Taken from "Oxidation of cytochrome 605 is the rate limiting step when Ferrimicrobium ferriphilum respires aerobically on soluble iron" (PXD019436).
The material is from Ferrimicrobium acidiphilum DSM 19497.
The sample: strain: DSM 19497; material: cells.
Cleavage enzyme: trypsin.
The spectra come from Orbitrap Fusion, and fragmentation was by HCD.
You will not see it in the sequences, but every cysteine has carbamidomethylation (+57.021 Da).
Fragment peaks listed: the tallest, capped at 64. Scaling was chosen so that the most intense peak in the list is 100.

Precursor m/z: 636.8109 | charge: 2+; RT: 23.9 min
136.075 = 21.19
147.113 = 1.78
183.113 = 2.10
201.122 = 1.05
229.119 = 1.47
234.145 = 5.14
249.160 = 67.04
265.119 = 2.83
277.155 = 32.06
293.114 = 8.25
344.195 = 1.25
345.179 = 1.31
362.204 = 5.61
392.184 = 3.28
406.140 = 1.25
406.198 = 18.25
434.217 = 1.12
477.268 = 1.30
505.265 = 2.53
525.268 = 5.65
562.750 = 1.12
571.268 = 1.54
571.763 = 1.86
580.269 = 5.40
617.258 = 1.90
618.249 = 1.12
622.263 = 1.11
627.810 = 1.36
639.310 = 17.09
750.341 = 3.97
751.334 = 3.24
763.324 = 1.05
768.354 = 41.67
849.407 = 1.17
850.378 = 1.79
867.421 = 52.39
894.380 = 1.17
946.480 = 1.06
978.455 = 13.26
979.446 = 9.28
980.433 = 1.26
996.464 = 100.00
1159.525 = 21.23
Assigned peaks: Y immonium = 136.075 | y1 = 147.113 | Q[+0.9840]V-CO internal = 201.122 | Q[+0.9840]V internal = 229.119 | y2 = 234.145 | a2 = 249.160 | YQ[+0.9840]-CO internal = 265.119 | b2 = 277.155 | YQ[+0.9840] internal = 293.114 | y3-H2O = 344.195 | y3-NH3 = 345.179 | y3 = 362.204 | YQ[+0.9840]V internal = 392.184 | b3 = 406.198 | y7++ = 434.217 | a4 = 477.268 | b4 = 505.265 | y4 = 525.268 | y9++ = 580.269 | prec-H2O++ = 627.810 | y5 = 639.310 | y6-H2O = 750.341 | y6-NH3 = 751.334 | y6 = 768.354 | y7-H2O = 849.407 | y7 = 867.421 | b7-NH3 = 894.380 | y8-H2O = 978.455 | y8-NH3 = 979.446 | y8 = 996.464 | y9 = 1159.525
Ranked matches:
  LYQ[+0.9840]VENYQSK - very high
Modifications: deamidation on Q3 | Formula: C57H85N13O20 | Theoretical neutral mass: 1271.6034 Da | Cleavages seen: 9 of 9 | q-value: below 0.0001 | Protein match: Bacterial extracellular solute-binding protein (FEAC_15970, A0A0D8FTR0) | Protein's organism: Ferrimicrobium acidiphilum | Neutral mass: 1271.607 Da | Residues whose order the peaks leave open: none